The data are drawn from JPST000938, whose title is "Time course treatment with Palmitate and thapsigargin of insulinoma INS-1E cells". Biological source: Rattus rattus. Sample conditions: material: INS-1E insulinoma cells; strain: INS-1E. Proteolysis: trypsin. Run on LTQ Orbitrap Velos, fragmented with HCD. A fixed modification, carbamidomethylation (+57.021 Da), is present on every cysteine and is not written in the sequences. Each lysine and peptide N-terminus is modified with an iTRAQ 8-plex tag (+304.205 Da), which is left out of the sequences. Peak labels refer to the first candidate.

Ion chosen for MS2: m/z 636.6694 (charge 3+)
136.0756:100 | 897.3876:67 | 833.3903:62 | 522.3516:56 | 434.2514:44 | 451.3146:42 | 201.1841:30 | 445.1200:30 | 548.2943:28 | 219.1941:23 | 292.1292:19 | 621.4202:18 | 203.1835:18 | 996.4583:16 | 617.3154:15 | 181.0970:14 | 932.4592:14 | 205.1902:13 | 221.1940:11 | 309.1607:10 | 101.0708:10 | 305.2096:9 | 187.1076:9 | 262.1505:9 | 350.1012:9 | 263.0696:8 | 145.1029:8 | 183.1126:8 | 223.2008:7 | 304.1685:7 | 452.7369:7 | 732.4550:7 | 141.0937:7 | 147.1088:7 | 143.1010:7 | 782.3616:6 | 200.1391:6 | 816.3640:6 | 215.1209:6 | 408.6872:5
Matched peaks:
mz,ion
101.0708,immonium Q
136.0756,immonium Y
263.0696,internal M(+15.99)D
292.1292,internal YQ
305.2096,intact tag
350.1012,internal SM(+15.99)D
434.2514,b1
451.3146,y1
522.3516,y2
548.2943,b2
617.3154,b3-H2O
621.4202,y3
732.4550,y4-NH3
782.3616,b4
833.3903,b5-CH4SO
897.3876,b5
932.4592,b6-CH4SO
996.4583,b6
Plausible peptides:
#1 ENSM(+15.99)DVYQVAK (0.99)
Formula: C68[13C]14H134N20[15N]2O27S | Theoretical neutral mass: 1906.9920 Da | Precursor error: -2.9 ppm | Explained intensity: 68% | Protein match: Receptor-type tyrosine-protein phosphatase zeta (Ptprz1, Q62656) | Neutral mass: 1906.986 Da